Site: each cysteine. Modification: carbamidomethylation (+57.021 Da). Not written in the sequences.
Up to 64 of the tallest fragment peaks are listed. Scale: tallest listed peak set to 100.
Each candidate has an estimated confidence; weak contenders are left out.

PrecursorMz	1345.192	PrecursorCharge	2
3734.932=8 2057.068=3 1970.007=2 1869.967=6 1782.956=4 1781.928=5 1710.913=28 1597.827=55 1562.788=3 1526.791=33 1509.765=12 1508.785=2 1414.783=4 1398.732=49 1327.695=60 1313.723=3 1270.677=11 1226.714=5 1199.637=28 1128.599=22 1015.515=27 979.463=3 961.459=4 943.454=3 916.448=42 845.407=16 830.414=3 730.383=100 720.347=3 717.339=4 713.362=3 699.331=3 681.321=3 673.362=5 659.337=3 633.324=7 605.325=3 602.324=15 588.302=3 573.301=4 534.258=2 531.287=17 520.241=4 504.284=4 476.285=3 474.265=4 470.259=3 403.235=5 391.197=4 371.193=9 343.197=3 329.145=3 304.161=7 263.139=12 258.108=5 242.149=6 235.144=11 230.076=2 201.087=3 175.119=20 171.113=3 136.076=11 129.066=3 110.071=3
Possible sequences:
* YVLGAESTSALAQAGAALVADGAAGAVER - 0.99
Modifications: none
Calculated mass: 2688.3719 Da
Explained intensity: 87%
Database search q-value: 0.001
Order not shown by the fragments: Y1-V2, L3-A5, S7-A10, A26-V27
Peak labels: 175.119 is y1; 304.161 is y2; 474.265 is y4; 531.287 is y5; 602.324 is y6; 673.362 is y7; 730.383 is y8; 845.407 is y9; 916.448 is y10; 1015.515 is y11; 1128.599 is y12; 1199.637 is y13; 1270.677 is y14; 1327.695 is y15; 1398.732 is y16; 1526.791 is y17; 1597.827 is y18; 1710.913 is y19; 2057.068 is y23; 263.139 is b2; 504.284 is b5; 633.324 is b6; 979.463 is b10; 713.362 is y8-NH3; 1508.785 is y17-H2O; 1509.765 is y17-NH3; 961.459 is b10-H2O; 235.144 is a2; 476.285 is a5; 605.325 is a6; 129.066 is internal GA; 171.113 is internal LG; 201.087 is internal AE; 242.149 is internal LGA; 258.108 is internal GAE; 343.197 is internal SALA; 371.193 is internal LGAE; 136.076 is Y immonium

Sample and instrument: Species listed for the study: Spodoptera frugiperda and Trichoplusia ni. Sample conditions: strain: Sf21; material: cells; extract: tryptic peptides, high pH reversed-phase prefractionated; method: MaxQuant Andromeda peak list, HCD FTMS. The proteins were cleaved with trypsin. Fragments with a clear isotope pattern were recalculated as singly charged ions.